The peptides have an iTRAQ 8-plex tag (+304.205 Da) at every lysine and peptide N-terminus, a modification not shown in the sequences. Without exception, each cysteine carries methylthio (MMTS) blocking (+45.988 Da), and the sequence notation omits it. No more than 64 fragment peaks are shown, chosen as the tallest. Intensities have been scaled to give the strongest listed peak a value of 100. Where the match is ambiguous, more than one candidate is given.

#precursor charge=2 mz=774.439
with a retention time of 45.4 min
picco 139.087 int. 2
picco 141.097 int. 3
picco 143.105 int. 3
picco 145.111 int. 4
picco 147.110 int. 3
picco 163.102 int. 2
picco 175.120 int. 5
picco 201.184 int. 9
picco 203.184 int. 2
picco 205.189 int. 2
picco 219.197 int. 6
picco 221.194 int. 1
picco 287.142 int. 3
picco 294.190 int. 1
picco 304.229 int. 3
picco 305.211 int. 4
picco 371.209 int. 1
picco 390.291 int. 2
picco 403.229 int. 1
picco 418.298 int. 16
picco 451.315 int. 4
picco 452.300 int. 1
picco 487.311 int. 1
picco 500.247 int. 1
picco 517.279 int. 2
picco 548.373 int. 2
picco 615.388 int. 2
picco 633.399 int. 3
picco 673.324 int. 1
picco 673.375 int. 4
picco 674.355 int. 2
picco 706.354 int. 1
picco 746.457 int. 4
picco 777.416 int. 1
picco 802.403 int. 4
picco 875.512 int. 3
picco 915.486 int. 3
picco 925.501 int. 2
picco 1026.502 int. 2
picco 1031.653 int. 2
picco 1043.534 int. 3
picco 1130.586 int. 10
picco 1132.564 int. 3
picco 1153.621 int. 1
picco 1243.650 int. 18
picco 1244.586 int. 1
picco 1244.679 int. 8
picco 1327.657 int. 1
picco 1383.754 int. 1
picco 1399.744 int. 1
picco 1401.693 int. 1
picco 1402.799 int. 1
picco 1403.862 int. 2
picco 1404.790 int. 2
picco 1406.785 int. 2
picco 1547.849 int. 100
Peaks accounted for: y1 at 175.120; y3 at 403.229; y4 at 517.279; y6 at 673.375; y7 at 802.403; y8 at 915.486; y9 at 1043.534; y10 at 1130.586; b1 at 418.298; b3 at 633.399; b4 at 746.457; b5 at 875.512; y4-NH3 at 500.247; y9-NH3 at 1026.502; b2-H2O at 487.311; b3-H2O at 615.388; tag ion at 305.211
First choice: LSQLEGVNVER, 99%
Monoisotopic mass: 1546.8622 Da | Explained intensity: 25% | Bonds covered: 8 of 10 | Protein: Vacuolar protein sorting-associated protein 35 (VPS35, Q96QK1) | Protein positions: 227-237 | Taxon: Homo sapiens | Observed mass: 1546.863 Da

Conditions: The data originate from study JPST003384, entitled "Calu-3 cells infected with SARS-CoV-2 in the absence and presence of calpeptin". Taxon: Homo sapiens. Sample conditions: strain: Calu-3; material: cells. Proteolysis: trypsin. Measured on TripleTOF 5600.